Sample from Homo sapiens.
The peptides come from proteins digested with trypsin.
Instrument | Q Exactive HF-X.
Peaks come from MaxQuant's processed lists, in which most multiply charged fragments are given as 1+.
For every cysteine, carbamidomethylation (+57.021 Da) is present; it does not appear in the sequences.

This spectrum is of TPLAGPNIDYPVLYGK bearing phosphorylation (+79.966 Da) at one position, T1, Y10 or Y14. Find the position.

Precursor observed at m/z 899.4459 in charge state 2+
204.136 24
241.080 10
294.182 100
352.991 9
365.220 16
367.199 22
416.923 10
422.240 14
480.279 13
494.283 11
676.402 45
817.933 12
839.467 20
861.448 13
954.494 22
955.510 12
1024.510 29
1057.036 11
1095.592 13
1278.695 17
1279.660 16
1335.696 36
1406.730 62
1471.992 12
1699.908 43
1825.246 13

Position of the modification: T1. Written out: T[Phospho]PLAGPNIDYPVLYGK. The assignment to T1 agrees with y8 at 954.494, y12 at 1335.696 and y13 at 1406.730, while the assignment to Y10 does not. What is seen for y6 at 676.402, y12 at 1335.696 and y13 at 1406.730 fits T1 and does not fit Y14.

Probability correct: 0.99
Fragment annotation: 294.182 is b3-H3PO4, 1406.730 is y13, 676.402 is y6, 1335.696 is y12, 1024.510 is b10-H3PO4, 204.136 is y2, 367.199 is y3, 954.494 is y8, 839.467 is y7, 1278.695 is y11, 365.220 is b4-H3PO4, 422.240 is b5-H3PO4, 480.279 is y4, 861.448 is b9-H3PO4